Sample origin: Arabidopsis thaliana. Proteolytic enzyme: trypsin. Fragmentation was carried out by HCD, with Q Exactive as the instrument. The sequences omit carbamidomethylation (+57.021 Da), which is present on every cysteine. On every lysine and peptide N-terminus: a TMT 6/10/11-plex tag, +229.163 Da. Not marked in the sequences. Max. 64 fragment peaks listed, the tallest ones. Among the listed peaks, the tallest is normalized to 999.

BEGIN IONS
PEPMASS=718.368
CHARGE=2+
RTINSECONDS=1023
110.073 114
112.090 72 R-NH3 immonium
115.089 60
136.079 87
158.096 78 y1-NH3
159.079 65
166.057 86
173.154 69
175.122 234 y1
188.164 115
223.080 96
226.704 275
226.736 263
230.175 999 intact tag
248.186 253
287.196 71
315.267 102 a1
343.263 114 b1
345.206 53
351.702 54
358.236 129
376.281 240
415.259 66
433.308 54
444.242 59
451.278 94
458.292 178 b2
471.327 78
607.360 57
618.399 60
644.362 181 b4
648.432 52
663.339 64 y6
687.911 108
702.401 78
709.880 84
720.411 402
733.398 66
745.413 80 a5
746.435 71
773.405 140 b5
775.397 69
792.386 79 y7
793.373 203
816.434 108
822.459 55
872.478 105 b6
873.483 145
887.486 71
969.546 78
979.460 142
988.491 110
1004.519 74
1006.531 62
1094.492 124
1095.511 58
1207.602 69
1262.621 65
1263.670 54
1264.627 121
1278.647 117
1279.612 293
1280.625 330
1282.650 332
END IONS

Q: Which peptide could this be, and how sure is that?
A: {"LDADEVMSGNR": "firm"}

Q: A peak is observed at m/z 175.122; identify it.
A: m/z 175.122, ion y1, the last residue (R), charge 1+.

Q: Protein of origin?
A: Probable transmembrane GTPase FZO-like, chloroplastic (FZL, Q1KPV0), residues 85 to 95; it is shared, with other genes numbering 2.